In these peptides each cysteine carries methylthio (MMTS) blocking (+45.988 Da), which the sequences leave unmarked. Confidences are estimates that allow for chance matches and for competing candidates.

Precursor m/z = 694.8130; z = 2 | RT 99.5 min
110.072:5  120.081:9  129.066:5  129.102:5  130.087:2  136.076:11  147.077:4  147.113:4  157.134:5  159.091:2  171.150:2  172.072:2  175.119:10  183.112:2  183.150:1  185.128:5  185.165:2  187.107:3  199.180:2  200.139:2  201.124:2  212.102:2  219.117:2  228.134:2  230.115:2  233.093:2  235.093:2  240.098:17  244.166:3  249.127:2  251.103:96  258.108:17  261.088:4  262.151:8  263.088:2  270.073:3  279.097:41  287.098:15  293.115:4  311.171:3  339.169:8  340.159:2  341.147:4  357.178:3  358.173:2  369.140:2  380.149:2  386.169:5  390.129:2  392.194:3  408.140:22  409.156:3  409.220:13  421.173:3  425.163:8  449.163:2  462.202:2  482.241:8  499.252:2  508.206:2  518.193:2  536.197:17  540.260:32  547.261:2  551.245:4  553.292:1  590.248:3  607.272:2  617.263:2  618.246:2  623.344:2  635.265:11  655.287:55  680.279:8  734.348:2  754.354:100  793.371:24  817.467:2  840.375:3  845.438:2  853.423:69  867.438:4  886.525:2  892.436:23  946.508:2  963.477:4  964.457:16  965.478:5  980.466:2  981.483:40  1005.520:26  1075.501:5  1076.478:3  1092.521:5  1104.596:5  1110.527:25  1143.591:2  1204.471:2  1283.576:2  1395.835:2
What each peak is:
120.081,Imm-F
136.076,Imm-Y
175.119,y1+
200.139,internal QV-CO
228.134,internal QV
230.115,internal EQ-CO
240.098,internal EQ-H2O
251.103,a2+
258.108,internal EQ
261.088,b2-H2O+
262.151,y2+
279.097,b2+
293.115,internal YE
339.169,internal EQV-H2O
357.178,internal EQV
380.149,a3+
390.129,b3-H2O+
392.194,y3-NH3+
408.140,b3+
409.220,y3+
421.173,internal YEQ
482.241,y8-H2O++
508.206,a4+
518.193,b4-H2O+
536.197,b4+
540.260,y4+
607.272,a5+
618.246,b5-NH3+
635.265,b5+
655.287,y5+
754.354,y6+
853.423,y7+
963.477,y8-H2O+
964.457,y8-NH3+
981.483,y8+
1092.521,y9-H2O+
1110.527,y9+
Sequence: DYEQVVDMFSR
Confidence: 0.99
Next best: none found
Mods: none
Calculated mass: 1387.6078 Da
Error: +2.6 ppm
Explained intensity: 72%
Backbone bonds with an ion: 9 of 10
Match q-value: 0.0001
Source protein: N-acetyltransferase 8 (Nat8, Q9QXT3)
Measured neutral mass: 1387.611 Da
Residues the ladder does not order: D1-Y2

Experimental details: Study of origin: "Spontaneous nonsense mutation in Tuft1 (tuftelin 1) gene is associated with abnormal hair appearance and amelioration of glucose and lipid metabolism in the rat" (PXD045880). Sample source (organism): Rattus norvegicus. Experimental condition: strain: BXH6 recombinant inbred; material: liver; genotype: Tuft1 nonsense mutant. The protein sample was treated with trypsin for digestion. Mass spectrometer: Orbitrap Exploris 480. Fragmentation method: HCD.